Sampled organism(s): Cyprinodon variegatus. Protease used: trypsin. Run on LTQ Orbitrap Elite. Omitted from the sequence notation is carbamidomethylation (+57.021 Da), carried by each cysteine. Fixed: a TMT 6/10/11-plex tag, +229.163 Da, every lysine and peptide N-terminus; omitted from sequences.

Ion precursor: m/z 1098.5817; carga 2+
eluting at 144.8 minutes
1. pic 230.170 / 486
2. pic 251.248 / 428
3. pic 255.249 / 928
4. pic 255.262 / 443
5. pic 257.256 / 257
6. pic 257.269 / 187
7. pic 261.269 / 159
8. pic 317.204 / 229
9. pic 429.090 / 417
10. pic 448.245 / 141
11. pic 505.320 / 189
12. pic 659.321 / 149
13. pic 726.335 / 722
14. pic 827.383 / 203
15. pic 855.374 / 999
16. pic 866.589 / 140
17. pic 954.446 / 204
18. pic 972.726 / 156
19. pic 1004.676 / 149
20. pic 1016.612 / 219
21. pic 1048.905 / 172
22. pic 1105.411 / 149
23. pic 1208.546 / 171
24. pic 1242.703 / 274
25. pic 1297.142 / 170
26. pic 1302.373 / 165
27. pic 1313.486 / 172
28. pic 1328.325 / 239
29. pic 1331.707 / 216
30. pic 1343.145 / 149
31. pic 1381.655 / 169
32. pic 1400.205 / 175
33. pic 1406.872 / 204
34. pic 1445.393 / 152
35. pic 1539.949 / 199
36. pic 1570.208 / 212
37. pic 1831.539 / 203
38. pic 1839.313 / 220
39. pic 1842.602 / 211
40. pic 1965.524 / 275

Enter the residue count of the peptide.
A total of 15 residues.

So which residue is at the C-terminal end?
K (lysine).

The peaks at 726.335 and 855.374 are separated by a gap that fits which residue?
The gap amounts to 129.039; the matching residue is glutamate (E) at residue mass 129.043.

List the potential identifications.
{"SMYDEVPEPLSLTEK": "very strong, 99%"}

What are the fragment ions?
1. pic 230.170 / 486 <tag ion>
2. pic 251.248 / 428 <none>
3. pic 255.249 / 928 <none>
4. pic 255.262 / 443 <none>
5. pic 257.256 / 257 <none>
6. pic 257.269 / 187 <none>
7. pic 261.269 / 159 <none>
8. pic 317.204 / 229 <b1>
9. pic 429.090 / 417 <none>
10. pic 448.245 / 141 <b2>
11. pic 505.320 / 189 <y2>
12. pic 659.321 / 149 <none>
13. pic 726.335 / 722 <b4>
14. pic 827.383 / 203 <a5>
15. pic 855.374 / 999 <b5>
16. pic 866.589 / 140 <none>
17. pic 954.446 / 204 <b6>
18. pic 972.726 / 156 <none>
19. pic 1004.676 / 149 <none>
20. pic 1016.612 / 219 <y7>
21. pic 1048.905 / 172 <none>
22. pic 1105.411 / 149 <none>
23. pic 1208.546 / 171 <none>
24. pic 1242.703 / 274 <y9>
25. pic 1297.142 / 170 <none>
26. pic 1302.373 / 165 <none>
27. pic 1313.486 / 172 <none>
28. pic 1328.325 / 239 <none>
29. pic 1331.707 / 216 <none>
30. pic 1343.145 / 149 <none>
31. pic 1381.655 / 169 <none>
32. pic 1400.205 / 175 <none>
33. pic 1406.872 / 204 <none>
34. pic 1445.393 / 152 <none>
35. pic 1539.949 / 199 <none>
36. pic 1570.208 / 212 <none>
37. pic 1831.539 / 203 <none>
38. pic 1839.313 / 220 <none>
39. pic 1842.602 / 211 <none>
40. pic 1965.524 / 275 <none>

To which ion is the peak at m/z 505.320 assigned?
At m/z 505.320: y2, corresponding to the last 2 residues (EK), charge 1+.

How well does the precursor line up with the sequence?
The error is +2.3 ppm relative to the theoretical m/z of 1098.5791.

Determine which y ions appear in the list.
y2, y7 and y9.